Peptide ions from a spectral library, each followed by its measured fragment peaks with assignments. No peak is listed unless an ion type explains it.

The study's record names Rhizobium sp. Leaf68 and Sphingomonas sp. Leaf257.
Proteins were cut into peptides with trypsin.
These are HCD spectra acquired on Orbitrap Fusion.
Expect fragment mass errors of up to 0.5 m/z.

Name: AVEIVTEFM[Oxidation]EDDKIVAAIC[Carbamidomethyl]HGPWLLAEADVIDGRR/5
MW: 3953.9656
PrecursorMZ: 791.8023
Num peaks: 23
143.11 100 a2
171.12 84 b2
175.11 9 y1
194.72 26 y3²⁺
300.15 67 b3
358.34 34 y6²⁺
388.28 14 y3
413.24 26 b4
451.34 12 y8²⁺
607.99 10 y11²⁺
693.53 13 y18³⁺
697.35 9 y6-H2O
774.07 15 y21³⁺
788.50 26 prec-H2O⁵⁺
811.68 10 y22³⁺
834.43 35 y15²⁺
903.20 42 y16²⁺
974.09 36 y26³⁺ or y17-H2O²⁺
982.94 24 y17²⁺
1023.18 25 y27³⁺
1039.76 13 y18²⁺
1072.25 36 y28³⁺
1110.85 14 y20²⁺
Est. probability: 99%

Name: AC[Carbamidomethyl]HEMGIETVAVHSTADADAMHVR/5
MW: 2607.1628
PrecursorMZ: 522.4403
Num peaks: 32
110.21 24 immonium H
175.13 34 y1
185.09 16 b3²⁺
206.17 37 y3²⁺
271.96 39 y4²⁺
274.14 30 y2
307.24 39 y5²⁺
364.92 23 y6²⁺
369.12 19 b3
400.26 22 b7²⁺ or y7²⁺
411.30 81 y3
412.28 17 y3 13C
437.76 68 y12³⁺
494.28 38 y14³⁺
498.18 26 b4
527.36 21 y15³⁺
542.26 52 y4
587.27 28 y11²⁺
613.33 50 y5
614.42 18 y5 13C
629.16 22 b5
656.00 77 y12²⁺
686.30 100 b6
687.33 29 b6 13C
728.39 42 y6
729.35 15 y6 13C
741.08 21 y14²⁺
799.41 43 y7
800.41 20 y7 13C
914.44 15 y8
985.46 16 y9
1086.57 15 y10
Est. probability: 99%

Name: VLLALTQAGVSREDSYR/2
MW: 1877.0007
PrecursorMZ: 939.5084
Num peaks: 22
175.07 24 y1
185.22 11 a2
213.12 13 b2
326.25 12 b3
338.11 5 y2
369.24 5 a4
397.24 15 b4
425.24 100 y3
426.23 13 y3 13C
540.23 14 y4
541.29 5 y4 13C
593.40 6 b6-H2O
611.30 5 b6
669.36 10 y5
741.27 5 y13²⁺
833.65 10 y15²⁺
895.43 14 y7-NH3
930.71 64 prec-H2O²⁺
1050.62 5 y9-H2O
1051.45 10 y9-NH3
1453.78 18 b14
1454.82 13 b14 13C
Est. probability: 99%

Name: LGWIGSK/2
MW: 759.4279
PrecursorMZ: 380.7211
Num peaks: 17
129.08 38 y1-H2O
143.09 41 a2
147.05 31 y1
159.05 86 immonium W
171.09 35 b2
216.15 23 y2-H2O
234.05 32 y2
273.14 22 y3-H2O
291.18 100 y3
357.20 21 b3
386.29 8 y4-H2O
404.23 77 y4
527.34 5 b5
590.36 28 y5
629.30 8 y6-H2O
647.32 88 y6
648.34 9 y6 13C
Est. probability: 99%